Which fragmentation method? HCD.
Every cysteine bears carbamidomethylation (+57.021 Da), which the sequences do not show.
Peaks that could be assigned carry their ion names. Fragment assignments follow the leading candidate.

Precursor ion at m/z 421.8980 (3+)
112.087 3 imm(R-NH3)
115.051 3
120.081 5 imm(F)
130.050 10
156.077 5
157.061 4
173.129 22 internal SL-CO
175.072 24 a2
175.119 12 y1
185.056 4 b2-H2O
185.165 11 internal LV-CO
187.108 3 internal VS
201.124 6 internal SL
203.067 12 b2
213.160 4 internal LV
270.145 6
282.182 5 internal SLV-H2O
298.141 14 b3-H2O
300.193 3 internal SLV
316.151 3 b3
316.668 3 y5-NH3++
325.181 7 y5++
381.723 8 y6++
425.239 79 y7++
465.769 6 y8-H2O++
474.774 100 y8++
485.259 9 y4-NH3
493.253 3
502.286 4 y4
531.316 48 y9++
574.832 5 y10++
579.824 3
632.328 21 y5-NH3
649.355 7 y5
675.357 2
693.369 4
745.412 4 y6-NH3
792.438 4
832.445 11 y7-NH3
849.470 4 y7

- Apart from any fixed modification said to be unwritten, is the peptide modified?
  The answer is no.

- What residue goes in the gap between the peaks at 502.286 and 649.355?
  The difference is 147.069, which corresponds to phenylalanine (F), residue mass 147.068.

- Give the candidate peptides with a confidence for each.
  * DSLVSIFGNRR, secure

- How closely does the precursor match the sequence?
  Compared with the calculated m/z (421.8983), the error amounts to -0.8 ppm.